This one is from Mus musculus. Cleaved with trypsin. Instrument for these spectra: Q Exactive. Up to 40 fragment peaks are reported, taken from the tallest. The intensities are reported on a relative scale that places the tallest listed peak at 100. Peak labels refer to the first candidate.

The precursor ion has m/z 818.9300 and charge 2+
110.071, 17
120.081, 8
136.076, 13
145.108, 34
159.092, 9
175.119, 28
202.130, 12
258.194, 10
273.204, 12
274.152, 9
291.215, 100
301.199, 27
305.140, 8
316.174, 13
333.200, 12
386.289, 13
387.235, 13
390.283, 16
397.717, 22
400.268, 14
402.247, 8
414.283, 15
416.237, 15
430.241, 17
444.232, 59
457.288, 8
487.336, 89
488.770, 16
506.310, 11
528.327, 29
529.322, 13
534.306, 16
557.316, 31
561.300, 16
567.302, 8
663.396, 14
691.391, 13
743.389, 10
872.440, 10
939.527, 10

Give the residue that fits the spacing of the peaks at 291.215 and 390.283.
Difference 99.068, in line with valine (V) (residue mass 99.068).

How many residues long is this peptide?
It has 11 residues.

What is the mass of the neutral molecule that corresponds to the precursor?
M = (m/z − 1.00728) × 2 = 1635.845 Da.

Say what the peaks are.
291.215 y1 +K[iTRAQ4plex] | 390.283 y2 +V | 487.336 y3 +P | 202.130 b1 +[iTRAQ4plex]-G | 316.174 b2 +N | 444.232 b3 +Q | 557.316 b4 +L | 743.389 b5 +W | 872.440 b6 +E | 273.204 y1-18 | 416.237 a3 | 529.322 a4 | 136.076 imm(Y) | 159.092 imm(W) | 145.108 intact tag

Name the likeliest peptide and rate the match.
[iTRAQ4plex]-GNQLWEYDPVK[iTRAQ4plex]
P(correct): 0.99

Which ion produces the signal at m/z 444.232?
The m/z 444.232 peak is b3, meaning the first 3 residues (GNQ), charge 1+.

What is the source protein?
Polypeptide N-acetylgalactosaminyltransferase 1 (Galnt1, O08912), residues 502 to 512.

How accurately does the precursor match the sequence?
The expected m/z is 818.9323, making the error -2.8 ppm.

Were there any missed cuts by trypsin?
None were missed.